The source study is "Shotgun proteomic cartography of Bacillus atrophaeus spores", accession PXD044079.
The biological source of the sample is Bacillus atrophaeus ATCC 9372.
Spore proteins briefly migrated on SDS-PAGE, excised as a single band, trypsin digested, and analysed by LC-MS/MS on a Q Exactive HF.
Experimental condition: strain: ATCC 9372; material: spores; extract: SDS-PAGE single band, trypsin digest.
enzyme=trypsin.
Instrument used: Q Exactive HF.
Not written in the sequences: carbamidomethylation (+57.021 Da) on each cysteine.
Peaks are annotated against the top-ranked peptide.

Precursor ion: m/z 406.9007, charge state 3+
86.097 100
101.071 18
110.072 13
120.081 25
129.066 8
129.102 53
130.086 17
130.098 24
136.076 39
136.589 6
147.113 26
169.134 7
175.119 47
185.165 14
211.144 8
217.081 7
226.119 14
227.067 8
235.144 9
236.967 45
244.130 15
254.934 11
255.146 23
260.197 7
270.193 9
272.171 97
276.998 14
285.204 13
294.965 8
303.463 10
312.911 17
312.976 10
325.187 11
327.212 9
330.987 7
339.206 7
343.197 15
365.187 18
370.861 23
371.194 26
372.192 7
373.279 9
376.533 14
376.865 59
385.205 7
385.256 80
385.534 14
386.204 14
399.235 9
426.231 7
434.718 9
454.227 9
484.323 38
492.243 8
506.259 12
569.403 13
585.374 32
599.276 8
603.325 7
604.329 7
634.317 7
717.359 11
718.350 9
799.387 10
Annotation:
86.097 imm. L/I
272.171 y2
385.256 y3
175.119 y1
136.076 imm. Y
484.323 y4
585.374 y5
255.146 y2-NH3
101.071 imm. Q
343.197 b3
244.130 b2
226.119 b2-H2O
506.259 b4
325.187 b3-H2O
717.359 b6-H2O
211.144 int(IP)
492.243 int(VYQT)
634.317 b5
136.589 y2++
Interpretation: DKVYQTVIPR, probability 0.99
PTMs: none
Elemental formula: C55H91N15O16
Share of listed intensity explained: 47%
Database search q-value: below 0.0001
Species: Bacillus atrophaeus
Precursor neutral mass: 1217.680 Da